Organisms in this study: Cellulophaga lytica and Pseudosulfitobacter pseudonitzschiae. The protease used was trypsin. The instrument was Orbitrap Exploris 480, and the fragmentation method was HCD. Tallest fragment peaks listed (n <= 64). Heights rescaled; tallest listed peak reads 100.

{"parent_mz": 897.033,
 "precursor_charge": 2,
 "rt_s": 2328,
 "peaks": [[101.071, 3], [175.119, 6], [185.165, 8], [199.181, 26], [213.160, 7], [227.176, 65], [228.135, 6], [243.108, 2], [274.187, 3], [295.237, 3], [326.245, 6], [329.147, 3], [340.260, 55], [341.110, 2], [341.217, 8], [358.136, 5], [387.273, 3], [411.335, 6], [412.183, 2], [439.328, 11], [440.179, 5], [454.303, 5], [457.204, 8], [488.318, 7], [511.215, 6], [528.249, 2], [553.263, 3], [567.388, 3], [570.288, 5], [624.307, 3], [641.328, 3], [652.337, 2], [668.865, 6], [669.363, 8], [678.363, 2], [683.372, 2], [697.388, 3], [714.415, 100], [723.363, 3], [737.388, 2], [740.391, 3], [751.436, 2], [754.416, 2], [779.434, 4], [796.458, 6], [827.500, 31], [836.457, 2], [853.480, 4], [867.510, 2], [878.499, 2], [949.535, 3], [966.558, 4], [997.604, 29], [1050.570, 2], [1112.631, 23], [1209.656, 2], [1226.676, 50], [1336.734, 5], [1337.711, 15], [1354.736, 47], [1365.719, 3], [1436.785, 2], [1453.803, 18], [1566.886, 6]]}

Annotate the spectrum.
175.119 (y1+ +R), 274.187 (y2+ +V), 387.273 (y3+ +L), 488.318 (y4+ +T), 714.415 (y6+ +PE), 827.500 (y7+ +L), 997.604 (y9+ +VA), 1112.631 (y10+ +D), 1226.676 (y11+ +N), 1354.736 (y12+ +Q), 1453.803 (y13+ +V), 1566.886 (y14+ +L), 227.176 (b2+ +II), 340.260 (b3+ +L), 439.328 (b4+ +V), 567.388 (b5+ +Q), 796.458 (b7+ +ND), 966.558 (b9+ +VA), 697.388 (y6-NH3+), 1209.656 (y11-NH3+), 1336.734 (y12-H2O+), 1337.711 (y12-NH3+), 668.865 (y12-H2O++), 669.363 (y12-NH3++), 1436.785 (y13-NH3+), 779.434 (b7-NH3+), 878.499 (b8-NH3+), 949.535 (b9-NH3+), 199.181 (a2+), 411.335 (a4+), 185.165 (internal-LV-CO), 213.160 (internal-LV), 228.135 (internal-VQ), 243.108 (internal-QN), 326.245 (internal-ILV), 329.147 (internal-NDV), 341.217 (internal-LVQ), 358.136 (internal-QND), 454.303 (internal-ILVQ), 457.204 (internal-VQND), 101.071 (imm Q)

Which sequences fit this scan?
IILVQNDVALPETLVR
Conf.: 99%
Other possibilities: n/a

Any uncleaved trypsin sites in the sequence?
No.

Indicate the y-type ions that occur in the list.
y1, y2, y3, y4, y6, y7, y9, y10, y11, y12, y13 and y14.

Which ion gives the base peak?
m/z 714.415 corresponds to y6+, i.e. the last 6 residues (PETLVR), charge 1+.

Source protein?
Bifunctional purine biosynthesis protein PurH (purH, F0RCD0, Cellulophaga lytica), residues 346 to 361.